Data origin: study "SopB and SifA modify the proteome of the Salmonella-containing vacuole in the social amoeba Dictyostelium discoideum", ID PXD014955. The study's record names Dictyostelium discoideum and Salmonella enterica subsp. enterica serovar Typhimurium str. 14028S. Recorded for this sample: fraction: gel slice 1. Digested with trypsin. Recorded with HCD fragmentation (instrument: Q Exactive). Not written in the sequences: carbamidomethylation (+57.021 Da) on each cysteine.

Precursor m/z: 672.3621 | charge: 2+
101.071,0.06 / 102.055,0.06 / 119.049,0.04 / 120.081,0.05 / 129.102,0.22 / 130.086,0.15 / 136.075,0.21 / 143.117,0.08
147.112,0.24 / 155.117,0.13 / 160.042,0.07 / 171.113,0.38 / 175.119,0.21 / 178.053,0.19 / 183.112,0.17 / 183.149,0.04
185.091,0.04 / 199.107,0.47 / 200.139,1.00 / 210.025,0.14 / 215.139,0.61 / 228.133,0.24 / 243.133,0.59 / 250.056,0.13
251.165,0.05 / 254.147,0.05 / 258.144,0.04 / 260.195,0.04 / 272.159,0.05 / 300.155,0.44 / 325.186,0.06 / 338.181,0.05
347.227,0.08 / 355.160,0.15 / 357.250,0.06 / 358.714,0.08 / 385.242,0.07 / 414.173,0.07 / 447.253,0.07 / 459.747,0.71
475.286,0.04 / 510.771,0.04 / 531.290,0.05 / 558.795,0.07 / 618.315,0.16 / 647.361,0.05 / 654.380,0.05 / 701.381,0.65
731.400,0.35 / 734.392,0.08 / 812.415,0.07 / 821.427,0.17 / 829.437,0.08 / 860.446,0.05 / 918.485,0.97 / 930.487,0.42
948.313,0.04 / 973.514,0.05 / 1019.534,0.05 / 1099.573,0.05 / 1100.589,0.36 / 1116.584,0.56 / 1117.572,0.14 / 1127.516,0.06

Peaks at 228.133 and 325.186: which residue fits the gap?
The peaks are 97.053 apart, matching proline (P) with residue mass 97.053.

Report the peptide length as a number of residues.
It contains 13 residues.

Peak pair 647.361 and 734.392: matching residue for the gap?
Taking the difference yields 87.031, in agreement with serine (S), residue mass 87.032.

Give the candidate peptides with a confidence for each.
NLPTPSSSISNVK
Chance of being right: 99%
Alternatives: -

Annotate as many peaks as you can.
200.139 (a2+), 918.485 (y9+), 459.747 (y9++), 1116.584 (y11+), 147.112 (y1+), 228.133 (b2+), 129.102 (y1-H2O+), 821.427 (y8+), 130.086 (y1-NH3+), 734.392 (y7+), 558.795 (y11++), 447.253 (y4+), 325.186 (b3+), 1019.534 (y10+), 647.361 (y6+)

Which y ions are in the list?
y1, y4, y6, y7, y8, y9, y10 and y11.